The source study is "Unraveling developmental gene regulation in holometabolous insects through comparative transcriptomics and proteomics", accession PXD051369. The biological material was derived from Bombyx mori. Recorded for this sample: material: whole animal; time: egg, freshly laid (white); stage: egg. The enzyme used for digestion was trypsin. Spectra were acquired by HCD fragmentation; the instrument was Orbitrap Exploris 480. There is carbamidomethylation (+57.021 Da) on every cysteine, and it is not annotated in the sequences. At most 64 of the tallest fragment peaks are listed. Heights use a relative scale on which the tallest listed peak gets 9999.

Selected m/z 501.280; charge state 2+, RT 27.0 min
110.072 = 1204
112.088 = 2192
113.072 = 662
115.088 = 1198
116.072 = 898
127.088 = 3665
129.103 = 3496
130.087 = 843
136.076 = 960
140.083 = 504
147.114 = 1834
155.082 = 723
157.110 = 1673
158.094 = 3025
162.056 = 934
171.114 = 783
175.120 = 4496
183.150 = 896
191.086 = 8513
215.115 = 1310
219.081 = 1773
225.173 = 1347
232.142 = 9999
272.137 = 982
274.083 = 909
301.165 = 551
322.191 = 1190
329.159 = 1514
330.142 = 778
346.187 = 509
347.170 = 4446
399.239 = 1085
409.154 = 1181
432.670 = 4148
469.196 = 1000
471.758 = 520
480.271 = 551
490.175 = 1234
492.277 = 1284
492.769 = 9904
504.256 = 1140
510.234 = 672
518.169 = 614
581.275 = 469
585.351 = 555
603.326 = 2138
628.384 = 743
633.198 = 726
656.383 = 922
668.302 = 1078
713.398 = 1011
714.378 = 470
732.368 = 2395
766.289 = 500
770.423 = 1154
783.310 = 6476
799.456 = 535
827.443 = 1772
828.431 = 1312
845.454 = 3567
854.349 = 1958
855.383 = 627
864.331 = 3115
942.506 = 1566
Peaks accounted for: 175.12: y(1) +R | 232.14: y(2) +G | 346.19: y(4) +GG | 504.26: y(6) +SA | 603.33: y(7) +V | 732.37: y(8) +E | 845.45: y(9) +I | 399.24: b(3) +RIE | 656.38: b(6) +VSA | 713.40: b(7) +G | 770.42: b(8) +G | 827.44: b(9) +G | 157.11: y(1)-H2O | 158.09: y(1)-NH3 | 215.12: y(2)-NH3 | 272.14: y(3)-NH3 | 329.16: y(4)-NH3 | 828.43: y(9)-NH3 | 628.38: a(6) | 492.28: prec-H2O 2+ | 492.77: prec-NH3 2+ | 112.09: immonium R-NH3
Putative IDs: {"RIEVSAGGGR": "near certain, 99%"}
Modified residues: none
Monoisotopic mass: 1000.5414 Da
Bonds covered: 8 of 9
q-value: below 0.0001
Residues whose order the peaks leave open: S5-A6